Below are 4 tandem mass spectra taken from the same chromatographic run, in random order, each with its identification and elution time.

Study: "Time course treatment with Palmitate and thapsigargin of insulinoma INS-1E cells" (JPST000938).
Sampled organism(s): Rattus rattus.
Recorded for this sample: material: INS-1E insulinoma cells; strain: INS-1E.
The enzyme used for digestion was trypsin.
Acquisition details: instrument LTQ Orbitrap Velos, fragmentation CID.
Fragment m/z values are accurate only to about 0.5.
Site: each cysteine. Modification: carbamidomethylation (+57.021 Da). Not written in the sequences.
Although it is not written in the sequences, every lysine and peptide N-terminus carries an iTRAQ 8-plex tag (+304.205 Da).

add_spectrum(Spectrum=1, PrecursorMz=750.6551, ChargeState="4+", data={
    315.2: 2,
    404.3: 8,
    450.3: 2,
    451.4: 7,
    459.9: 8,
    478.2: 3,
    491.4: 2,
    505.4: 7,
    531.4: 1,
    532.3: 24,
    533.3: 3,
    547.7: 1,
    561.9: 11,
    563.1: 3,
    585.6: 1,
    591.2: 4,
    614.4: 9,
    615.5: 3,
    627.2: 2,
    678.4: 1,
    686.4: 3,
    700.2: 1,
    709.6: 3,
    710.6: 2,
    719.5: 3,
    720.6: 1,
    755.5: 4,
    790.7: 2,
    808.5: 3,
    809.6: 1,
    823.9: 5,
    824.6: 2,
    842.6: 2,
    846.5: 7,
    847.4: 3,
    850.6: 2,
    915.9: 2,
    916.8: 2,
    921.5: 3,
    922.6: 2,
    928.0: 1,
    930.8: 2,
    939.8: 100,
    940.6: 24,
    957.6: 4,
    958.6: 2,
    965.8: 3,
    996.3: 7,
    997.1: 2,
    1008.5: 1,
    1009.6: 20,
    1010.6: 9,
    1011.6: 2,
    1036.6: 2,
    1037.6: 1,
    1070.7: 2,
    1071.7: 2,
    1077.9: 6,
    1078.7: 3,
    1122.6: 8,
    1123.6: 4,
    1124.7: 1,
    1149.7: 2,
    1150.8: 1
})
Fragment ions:
| m/z | ion |
|---|---|
| 451.4 | y_1 |
| 614.4 | y_2 |
| 957.6 | y_5 |
| 939.8 | y_14^2 |
| 996.3 | y_15^2 |
| 404.3 | b_1 |
| 532.3 | b_2 |
| 686.4 | b_4 |
| 846.5 | b_5 |
| 1009.6 | b_6 |
| 1122.6 | b_7 |
| 561.9 | b_7^2 |
| 823.9 | b_12^2 |
| 965.8 | b_15^2 |
| 533.3 | b_2 isotope |
| 615.5 | y_2 isotope |
| 958.6 | y_5 isotope |
| 1010.6 | b_6 isotope |
| 1123.6 | b_7 isotope |
Assignment: VQPGCYLPSNPEAIVLDIDYK
Est. probability: 0.99
Could also be: -
Recorded at 61.5 min

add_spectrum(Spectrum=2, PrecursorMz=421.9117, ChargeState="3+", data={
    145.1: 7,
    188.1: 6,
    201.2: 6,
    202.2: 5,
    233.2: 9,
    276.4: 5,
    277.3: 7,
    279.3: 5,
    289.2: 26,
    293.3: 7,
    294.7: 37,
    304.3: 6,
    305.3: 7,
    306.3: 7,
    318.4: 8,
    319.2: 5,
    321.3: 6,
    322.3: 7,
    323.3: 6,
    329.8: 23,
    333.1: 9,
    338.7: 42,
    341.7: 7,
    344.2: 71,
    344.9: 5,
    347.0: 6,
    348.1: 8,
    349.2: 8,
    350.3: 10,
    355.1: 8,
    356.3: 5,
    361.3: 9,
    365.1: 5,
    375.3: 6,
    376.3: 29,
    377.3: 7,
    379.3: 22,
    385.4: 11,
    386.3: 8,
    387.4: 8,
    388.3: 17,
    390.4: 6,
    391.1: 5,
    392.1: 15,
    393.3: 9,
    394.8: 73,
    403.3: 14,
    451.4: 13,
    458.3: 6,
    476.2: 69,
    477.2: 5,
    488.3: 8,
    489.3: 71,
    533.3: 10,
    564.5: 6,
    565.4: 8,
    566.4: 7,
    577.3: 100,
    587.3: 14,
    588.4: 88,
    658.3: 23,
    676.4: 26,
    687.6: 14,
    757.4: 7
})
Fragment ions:
| m/z | ion |
|---|---|
| 304.3 | y_2 |
| 361.3 | y_3 |
| 476.2 | y_4 |
| 577.3 | y_5 |
| 289.2 | y_5^2 |
| 676.4 | y_6 |
| 338.7 | y_6^2 |
| 388.3 | y_7^2 |
| 376.3 | b_1 |
| 489.3 | b_2 |
| 588.4 | b_3 |
| 294.7 | b_3^2 |
| 687.6 | b_4 |
| 344.2 | b_4^2 |
| 394.8 | b_5^2 |
| 458.3 | y_4-H2O |
| 329.8 | y_6-H2O^2 |
| 757.4 | y_7-H2O |
| 379.3 | y_7-H2O^2 |
| 377.3 | b_1 isotope |
| 477.2 | y_4 isotope |
Assignment: AIVVTDGER
Est. probability: 0.99
Could also be: -
Recorded at 28.3 min

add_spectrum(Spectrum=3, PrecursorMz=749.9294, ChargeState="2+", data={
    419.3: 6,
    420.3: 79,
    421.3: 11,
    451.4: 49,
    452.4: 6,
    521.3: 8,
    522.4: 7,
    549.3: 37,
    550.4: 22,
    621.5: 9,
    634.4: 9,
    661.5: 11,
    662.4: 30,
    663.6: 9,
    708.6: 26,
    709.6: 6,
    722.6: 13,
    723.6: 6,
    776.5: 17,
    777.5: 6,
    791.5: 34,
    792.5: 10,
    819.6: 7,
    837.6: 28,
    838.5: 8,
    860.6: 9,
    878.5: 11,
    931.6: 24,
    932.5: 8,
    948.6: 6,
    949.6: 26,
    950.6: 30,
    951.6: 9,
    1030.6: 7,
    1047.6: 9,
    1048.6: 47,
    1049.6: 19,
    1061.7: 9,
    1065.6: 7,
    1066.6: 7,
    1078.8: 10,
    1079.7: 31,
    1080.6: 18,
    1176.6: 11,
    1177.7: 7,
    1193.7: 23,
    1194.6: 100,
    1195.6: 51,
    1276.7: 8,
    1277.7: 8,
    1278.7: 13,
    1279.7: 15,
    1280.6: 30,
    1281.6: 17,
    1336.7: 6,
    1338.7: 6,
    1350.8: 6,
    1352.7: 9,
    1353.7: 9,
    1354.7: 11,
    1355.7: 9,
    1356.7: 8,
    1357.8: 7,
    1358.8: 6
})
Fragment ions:
| m/z | ion |
|---|---|
| 451.4 | y_1 |
| 621.5 | y_3 |
| 708.6 | y_4 |
| 837.6 | y_5 |
| 419.3 | y_5^2 |
| 950.6 | y_6 |
| 1079.7 | y_7 |
| 420.3 | b_1 |
| 549.3 | b_2 |
| 662.4 | b_3 |
| 791.5 | b_4 |
| 878.5 | b_5 |
| 949.6 | b_6 |
| 1048.6 | b_7 |
| 819.6 | y_5-H2O |
| 1061.7 | y_7-H2O |
| 860.6 | b_5-H2O |
| 931.6 | b_6-H2O |
| 1030.6 | b_7-H2O |
| 521.3 | a_2 |
| 634.4 | a_3 |
| 421.3 | b_1 isotope |
| 452.4 | y_1 isotope |
| 663.6 | b_3 isotope |
| 709.6 | y_4 isotope |
| 792.5 | b_4 isotope |
| 838.5 | y_5 isotope |
| 932.5 | b_6-H2O isotope |
| 951.6 | y_6 isotope |
| 1049.6 | b_7 isotope |
| 1080.6 | y_7 isotope |
Assignment: DEIESAVK
Est. probability: 0.99
Could also be: -
Recorded at 36.2 min

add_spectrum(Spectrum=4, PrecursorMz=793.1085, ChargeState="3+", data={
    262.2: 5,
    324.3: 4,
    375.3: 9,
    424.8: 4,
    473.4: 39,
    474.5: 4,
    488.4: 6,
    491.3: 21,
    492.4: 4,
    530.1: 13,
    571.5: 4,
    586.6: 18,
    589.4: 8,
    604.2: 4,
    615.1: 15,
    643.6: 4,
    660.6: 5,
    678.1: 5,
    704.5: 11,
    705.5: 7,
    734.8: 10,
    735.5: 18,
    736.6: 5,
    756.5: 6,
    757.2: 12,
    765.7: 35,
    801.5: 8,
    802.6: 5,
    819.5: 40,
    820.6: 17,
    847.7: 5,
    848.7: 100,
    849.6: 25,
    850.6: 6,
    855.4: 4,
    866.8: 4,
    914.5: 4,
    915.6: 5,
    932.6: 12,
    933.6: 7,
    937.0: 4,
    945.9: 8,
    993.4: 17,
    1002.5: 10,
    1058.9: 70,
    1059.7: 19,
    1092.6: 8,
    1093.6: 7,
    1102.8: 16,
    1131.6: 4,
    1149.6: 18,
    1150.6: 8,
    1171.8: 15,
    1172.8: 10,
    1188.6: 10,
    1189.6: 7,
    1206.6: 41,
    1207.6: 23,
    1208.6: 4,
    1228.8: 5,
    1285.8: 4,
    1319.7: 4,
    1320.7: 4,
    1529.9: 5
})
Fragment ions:
| m/z | ion |
|---|---|
| 262.2 | y_2 |
| 375.3 | y_3 |
| 488.4 | y_4 |
| 589.4 | y_5 |
| 704.5 | y_6 |
| 819.5 | y_7 |
| 932.6 | y_8 |
| 1092.6 | y_9 |
| 1149.6 | y_10 |
| 1206.6 | y_11 |
| 604.2 | y_11^2 |
| 1319.7 | y_12 |
| 660.6 | y_12^2 |
| 1529.9 | y_14 |
| 765.7 | y_14^2 |
| 491.3 | b_2 |
| 735.5 | b_4 |
| 848.7 | b_5 |
| 530.1 | b_7^2 |
| 1171.8 | b_8 |
| 586.6 | b_8^2 |
| 1228.8 | b_9 |
| 615.1 | b_9^2 |
| 1285.8 | b_10 |
| 643.6 | b_10^2 |
| 945.9 | b_15^2 |
| 1002.5 | b_16^2 |
| 1058.9 | b_17^2 |
| 801.5 | y_7-H2O |
| 914.5 | y_8-H2O |
| 915.6 | y_8-NH3 |
| 1131.6 | y_10-H2O |
| 1188.6 | y_11-H2O |
| 756.5 | y_14-H2O^2 |
| 473.4 | b_2-H2O or b_6^2 |
| 993.4 | y_18^2 or b_16-H2O^2 |
| 492.4 | b_2 isotope |
| 736.6 | b_4 isotope |
| 802.6 | y_7-H2O isotope |
| 820.6 | y_7 isotope |
| 849.6 | b_5 isotope |
| 933.6 | y_8 isotope |
| 1150.6 | y_10 isotope |
| 1172.8 | b_8 isotope |
| 1207.6 | y_11 isotope |
| 1320.7 | y_12 isotope |
Assignment: SVPFLPLLGGCIDDTILSR
Est. probability: 0.99
Could also be: -
Recorded at 68.9 min